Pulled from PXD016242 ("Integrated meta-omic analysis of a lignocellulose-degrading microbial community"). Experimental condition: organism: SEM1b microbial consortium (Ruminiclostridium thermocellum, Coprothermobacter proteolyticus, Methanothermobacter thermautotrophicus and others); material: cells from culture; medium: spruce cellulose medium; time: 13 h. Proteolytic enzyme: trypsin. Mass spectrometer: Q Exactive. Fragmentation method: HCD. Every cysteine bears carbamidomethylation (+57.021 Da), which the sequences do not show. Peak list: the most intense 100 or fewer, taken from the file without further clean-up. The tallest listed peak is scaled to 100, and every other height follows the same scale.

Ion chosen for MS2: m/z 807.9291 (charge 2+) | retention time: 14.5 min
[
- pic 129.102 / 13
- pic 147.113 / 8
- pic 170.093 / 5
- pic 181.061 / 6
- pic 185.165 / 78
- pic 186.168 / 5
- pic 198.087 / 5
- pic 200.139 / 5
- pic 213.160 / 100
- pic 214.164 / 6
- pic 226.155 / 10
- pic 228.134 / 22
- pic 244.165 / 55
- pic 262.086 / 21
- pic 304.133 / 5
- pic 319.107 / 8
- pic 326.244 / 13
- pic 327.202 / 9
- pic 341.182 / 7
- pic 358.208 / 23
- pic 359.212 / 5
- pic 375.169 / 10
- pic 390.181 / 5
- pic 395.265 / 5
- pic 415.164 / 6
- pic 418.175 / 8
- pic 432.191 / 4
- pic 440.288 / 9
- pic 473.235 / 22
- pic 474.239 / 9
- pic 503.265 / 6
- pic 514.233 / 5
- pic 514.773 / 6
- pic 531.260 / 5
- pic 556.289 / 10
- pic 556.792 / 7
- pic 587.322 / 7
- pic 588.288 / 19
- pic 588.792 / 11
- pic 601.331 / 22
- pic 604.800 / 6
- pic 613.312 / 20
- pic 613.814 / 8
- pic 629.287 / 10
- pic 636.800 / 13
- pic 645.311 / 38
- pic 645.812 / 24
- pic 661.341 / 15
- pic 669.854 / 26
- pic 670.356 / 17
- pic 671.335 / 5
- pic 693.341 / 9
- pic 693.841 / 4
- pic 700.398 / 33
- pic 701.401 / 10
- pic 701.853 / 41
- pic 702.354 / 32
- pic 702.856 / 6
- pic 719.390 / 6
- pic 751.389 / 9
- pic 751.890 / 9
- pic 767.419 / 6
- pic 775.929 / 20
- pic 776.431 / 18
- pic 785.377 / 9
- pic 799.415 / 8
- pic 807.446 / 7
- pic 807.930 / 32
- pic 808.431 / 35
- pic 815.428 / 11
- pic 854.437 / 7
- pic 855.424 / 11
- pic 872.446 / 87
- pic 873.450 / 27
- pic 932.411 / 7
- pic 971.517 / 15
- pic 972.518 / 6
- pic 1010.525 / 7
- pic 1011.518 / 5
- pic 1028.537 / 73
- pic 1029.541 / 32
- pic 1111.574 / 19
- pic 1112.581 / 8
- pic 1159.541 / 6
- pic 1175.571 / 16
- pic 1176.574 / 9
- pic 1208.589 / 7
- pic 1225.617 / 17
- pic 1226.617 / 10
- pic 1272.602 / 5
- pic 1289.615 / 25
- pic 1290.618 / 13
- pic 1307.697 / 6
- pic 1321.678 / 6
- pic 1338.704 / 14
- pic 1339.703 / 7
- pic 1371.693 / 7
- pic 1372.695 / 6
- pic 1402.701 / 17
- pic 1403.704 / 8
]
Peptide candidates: {"IVLNM[Oxidation]GVGDVKDNPK": "secure, 99%"}
Mods: oxidation on M5 | Molecular formula: C69H119N19O23S | Error: -0.6 ppm | Matched intensity: 91% | Bond coverage: 14 of 14 | From protein: Large ribosomal subunit protein uL5 (rplE, A3DJI4) | Organism: Acetivibrio thermocellus | Stretches of unproven order: none
Ions assigned:
ion	m/z
y1	147.113
y2	244.165
y3	358.208
y4	473.235
y5	601.331
y6	700.398
y7	815.428
y8	872.446
y9	971.517
y10	1028.537
y10++	514.773
y11	1175.571
y11++	588.288
y12	1289.615
y12++	645.311
y13	1402.701
y13++	701.853
y14++	751.389
b2	213.160
b3	326.244
b4	440.288
b5	587.322
b13	1371.693
y1-H2O	129.102
y2-H2O	226.155
y3-NH3	341.182
y8-H2O	854.437
y8-NH3	855.424
y10-H2O	1010.525
y11-CH4SO	1111.574
y11-CH4SO++	556.289
y12-CH4SO	1225.617
y12-CH4SO++	613.312
y12-NH3++	636.800
y13-CH4SO	1338.704
y13-CH4SO++	669.854
y13-NH3++	693.341
y14-CH4SO++	719.390
b13-CH4SO	1307.697
a2	185.165
parent-CH4SO++	775.929
parent-NH3++	799.415
parent++	807.930
LN-CO internal	200.139
LN internal	228.134
NM[Oxidation] internal	262.086
M[Oxidation]GV internal	304.133
NM[Oxidation]G internal	319.107
VLN internal	327.202
LNM[Oxidation] internal	375.169
NM[Oxidation]GV internal	418.175
LNM[Oxidation]G internal	432.191
VLNM[Oxidation] internal	474.239
a2 iso1	186.168
b2 iso1	214.164
y3 iso1	359.212
y11-CH4SO++ iso1	556.792
y11++ iso1	588.792
y12-CH4SO++ iso1	613.814
y12++ iso1	645.812
y13-CH4SO++ iso1	670.356
y13-NH3++ iso1	693.841
y6 iso1	701.401
y13++ iso1	702.354
y13++ iso2	702.856
y14++ iso1	751.890
parent-CH4SO++ iso1	776.431
parent++ iso1	808.431
y8 iso1	873.450
y9 iso1	972.518
y10 iso1	1029.541
y11-CH4SO iso1	1112.581
y11 iso1	1176.574
y12-CH4SO iso1	1226.617
y12 iso1	1290.618
y13-CH4SO iso1	1339.703
b13 iso1	1372.695
y13 iso1	1403.704